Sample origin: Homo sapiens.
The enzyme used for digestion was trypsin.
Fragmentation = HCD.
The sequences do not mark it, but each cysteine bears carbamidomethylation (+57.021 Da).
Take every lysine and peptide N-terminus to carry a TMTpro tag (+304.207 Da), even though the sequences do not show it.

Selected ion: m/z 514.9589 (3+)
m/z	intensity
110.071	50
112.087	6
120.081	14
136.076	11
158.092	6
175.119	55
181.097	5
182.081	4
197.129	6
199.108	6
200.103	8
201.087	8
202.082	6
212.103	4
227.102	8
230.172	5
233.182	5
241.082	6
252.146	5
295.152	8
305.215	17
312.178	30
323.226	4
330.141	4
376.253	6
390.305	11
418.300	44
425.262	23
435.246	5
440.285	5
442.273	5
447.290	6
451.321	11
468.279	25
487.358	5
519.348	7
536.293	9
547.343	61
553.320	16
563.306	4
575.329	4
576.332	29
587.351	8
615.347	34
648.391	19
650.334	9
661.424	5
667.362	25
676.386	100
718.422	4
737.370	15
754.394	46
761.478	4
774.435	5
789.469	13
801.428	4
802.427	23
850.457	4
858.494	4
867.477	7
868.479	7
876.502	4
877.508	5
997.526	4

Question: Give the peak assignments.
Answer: 175.119 (y1 +R); 312.178 (y2 +H); 425.262 (y3 +L); 553.320 (y4 +Q); 667.362 (y5 +N); 754.394 (y6 +S); 867.477 (y7 +L); 418.300 (b1 +L); 547.343 (b2 +E); 676.386 (b3 +E); 789.469 (b4 +L); 876.502 (b5 +S); 158.092 (y1-NH3); 295.152 (y2-NH3); 536.293 (y4-NH3); 650.334 (y5-NH3); 737.370 (y6-NH3); 850.457 (y7-NH3); 858.494 (b5-H2O); 390.305 (a1); 519.348 (a2); 648.391 (a3); 761.478 (a4); 202.082 (internal-SN); 330.141 (internal-SNQ); 110.071 (immonium H); 112.087 (immonium R-NH3); 305.215 (tag ion); 868.479 (y7 M+1)

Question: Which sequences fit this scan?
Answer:
1) LEELSNQLHR 99%

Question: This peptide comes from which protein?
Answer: Unconventional myosin-Vc (MYO5C, Q9NQX4), residues 1243 to 1252.

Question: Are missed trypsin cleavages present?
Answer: Count: 0.